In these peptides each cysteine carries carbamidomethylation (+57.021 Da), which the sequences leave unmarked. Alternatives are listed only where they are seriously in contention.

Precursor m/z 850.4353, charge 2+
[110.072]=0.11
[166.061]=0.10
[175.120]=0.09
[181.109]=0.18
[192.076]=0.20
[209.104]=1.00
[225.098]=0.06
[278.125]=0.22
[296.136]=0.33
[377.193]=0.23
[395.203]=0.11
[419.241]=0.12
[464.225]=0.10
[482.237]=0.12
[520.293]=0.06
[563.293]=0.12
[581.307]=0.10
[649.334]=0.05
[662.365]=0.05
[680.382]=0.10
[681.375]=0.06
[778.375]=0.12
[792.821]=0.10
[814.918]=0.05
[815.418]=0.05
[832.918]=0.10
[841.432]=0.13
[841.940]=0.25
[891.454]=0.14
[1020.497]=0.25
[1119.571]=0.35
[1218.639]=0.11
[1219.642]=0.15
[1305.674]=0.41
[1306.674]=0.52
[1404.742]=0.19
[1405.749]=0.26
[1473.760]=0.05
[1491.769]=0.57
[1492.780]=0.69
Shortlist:
  AHSVSVVELEETPFR (0.99)
Modified residues: none
Calculated monoisotopic mass: 1698.8577 Da
Error: -1.0 ppm
Backbone bonds with an ion: 13 of 14
Residues whose order the peaks leave open: P13-F14
What each peak is:
ion	m/z
immonium H	110.07
y1	175.12
a2	181.11
b2	209.10
int(HS)	225.10
b3-H2O	278.13
b3	296.14
b4-H2O	377.19
b4	395.20
y3	419.24
b5-H2O	464.23
b5	482.24
y4	520.29
b6-H2O	563.29
b6	581.31
y5	649.33
b7-H2O	662.37
b7	680.38
y6	778.38
y14++	814.92
y14++ M+1	815.42
p-H2O++	841.43
p-H2O++ M+1	841.94
y7	891.45
y8	1020.50
y9	1119.57
y10	1218.64
y10 M+1	1219.64
y11	1305.67
y11 M+1	1306.67
y12	1404.74
y12 M+1	1405.75
y13-H2O	1473.76
y13	1491.77
y13 M+1	1492.78

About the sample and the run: The sample was obtained from Homo sapiens. Protease used: trypsin. Frag. method: HCD.